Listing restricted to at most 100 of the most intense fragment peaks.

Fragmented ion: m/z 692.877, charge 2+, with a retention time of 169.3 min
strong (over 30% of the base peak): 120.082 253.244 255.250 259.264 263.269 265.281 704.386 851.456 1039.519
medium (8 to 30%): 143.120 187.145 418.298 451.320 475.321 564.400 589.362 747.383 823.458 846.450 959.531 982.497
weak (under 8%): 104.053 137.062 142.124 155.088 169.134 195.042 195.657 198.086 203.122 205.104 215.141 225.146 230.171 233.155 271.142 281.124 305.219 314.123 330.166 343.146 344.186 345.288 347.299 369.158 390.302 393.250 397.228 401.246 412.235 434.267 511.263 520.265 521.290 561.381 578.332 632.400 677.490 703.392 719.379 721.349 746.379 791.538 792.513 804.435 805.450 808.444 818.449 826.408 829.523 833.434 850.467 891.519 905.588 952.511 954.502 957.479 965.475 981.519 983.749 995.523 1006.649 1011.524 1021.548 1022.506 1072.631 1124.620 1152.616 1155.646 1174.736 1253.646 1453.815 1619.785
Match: [TMTpro]-LGNDFMGITL 0.99
Modifications: a TMTpro tag on the N-terminus
Elemental formula: C56[13C]7H102N12[15N]2O18S
Theoretical neutral mass: 1383.7393 Da
Matched intensity: 38%
Bonds covered: 8 of 9
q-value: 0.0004
Organism: Cricetulus griseus
Measured neutral mass: 1383.739 Da
Termini: one end was not made by the enzyme
Order not shown by the fragments: I8-T9
Ions assigned: [(104.05, "Imm-M"), (120.08, "Imm-F"), (215.14, "y2-H2O"), (390.30, "a1"), (418.30, "b1"), (475.32, "b2"), (589.36, "b3"), (704.39, "b4"), (823.46, "a5"), (851.46, "b5"), (954.50, "a6"), (965.48, "b6-NH3"), (982.50, "b6"), (1011.52, "a7"), (1039.52, "b7"), (1253.65, "b9")]

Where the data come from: Biological source: Cricetulus griseus. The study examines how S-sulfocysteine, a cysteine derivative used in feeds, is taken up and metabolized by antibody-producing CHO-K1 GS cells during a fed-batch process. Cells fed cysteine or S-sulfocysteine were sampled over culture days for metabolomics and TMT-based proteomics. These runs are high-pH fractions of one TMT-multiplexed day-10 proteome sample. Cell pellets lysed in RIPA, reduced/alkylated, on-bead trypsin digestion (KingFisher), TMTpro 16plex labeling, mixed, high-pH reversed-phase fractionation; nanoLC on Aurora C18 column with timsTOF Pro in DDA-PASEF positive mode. Sample details: run type: fraction series; strain: CHO-K1 GS; material: cells; extract: tryptic peptides, high pH reversed-phase fraction; fraction: fraction 3. Proteins were digested with trypsin. Instrument of acquisition: timsTOF Pro.